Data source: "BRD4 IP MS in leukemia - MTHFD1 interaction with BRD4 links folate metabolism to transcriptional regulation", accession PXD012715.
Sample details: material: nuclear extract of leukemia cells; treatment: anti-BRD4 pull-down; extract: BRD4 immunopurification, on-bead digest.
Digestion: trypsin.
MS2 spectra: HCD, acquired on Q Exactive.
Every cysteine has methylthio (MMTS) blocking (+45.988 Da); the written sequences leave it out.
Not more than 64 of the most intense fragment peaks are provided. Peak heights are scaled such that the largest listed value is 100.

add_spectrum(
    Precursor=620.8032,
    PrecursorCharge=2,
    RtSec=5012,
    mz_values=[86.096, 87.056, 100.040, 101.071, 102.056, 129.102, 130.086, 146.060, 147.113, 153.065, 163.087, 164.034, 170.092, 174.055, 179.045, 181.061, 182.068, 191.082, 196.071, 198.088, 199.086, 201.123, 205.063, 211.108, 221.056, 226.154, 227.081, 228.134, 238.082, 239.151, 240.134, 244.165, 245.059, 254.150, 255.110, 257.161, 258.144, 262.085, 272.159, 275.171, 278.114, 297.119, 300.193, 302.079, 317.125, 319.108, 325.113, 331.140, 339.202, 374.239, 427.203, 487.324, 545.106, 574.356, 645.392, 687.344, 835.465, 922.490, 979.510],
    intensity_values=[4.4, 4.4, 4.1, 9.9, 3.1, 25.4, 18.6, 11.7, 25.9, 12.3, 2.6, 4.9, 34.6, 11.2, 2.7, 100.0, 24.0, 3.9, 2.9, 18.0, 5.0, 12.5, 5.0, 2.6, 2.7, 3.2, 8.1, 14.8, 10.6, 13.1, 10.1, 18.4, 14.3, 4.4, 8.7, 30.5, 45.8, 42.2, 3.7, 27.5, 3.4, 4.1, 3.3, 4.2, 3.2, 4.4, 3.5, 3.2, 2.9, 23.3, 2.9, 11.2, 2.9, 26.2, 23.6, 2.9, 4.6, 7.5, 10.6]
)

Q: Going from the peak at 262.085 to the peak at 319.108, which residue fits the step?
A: The gap equals 57.023 and corresponds to glycine (G), which has a residue mass of 57.021.

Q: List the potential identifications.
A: NM[Oxidation]GSW[Trp->Kynurenin]ASLVQK [90%]

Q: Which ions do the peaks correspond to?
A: {"y1": 147.113, "y2": 275.171, "y3": 374.239, "y4": 487.324, "y5": 574.356, "y6": 645.392, "y7": 835.465, "y8": 922.490, "y9": 979.510, "b2": 262.085, "b3": 319.108, "y1-H2O": 129.102, "y1-NH3": 130.086, "y2-H2O": 257.161, "y2-NH3": 258.144, "b2-CH4SO": 198.088, "b2-NH3": 245.059, "b3-CH4SO": 255.110, "b3-NH3": 302.079, "a1": 87.056, "int(ASL-H2O)": 254.150, "int(ASL)": 272.159, "int(SLV)": 300.193, "imm(L/I)": 86.096, "imm(Q)": 101.071}

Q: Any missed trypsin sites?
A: The peptide contains none.

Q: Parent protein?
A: Bromodomain-containing protein 4 (BRD4, O60885), residues 1198 to 1208.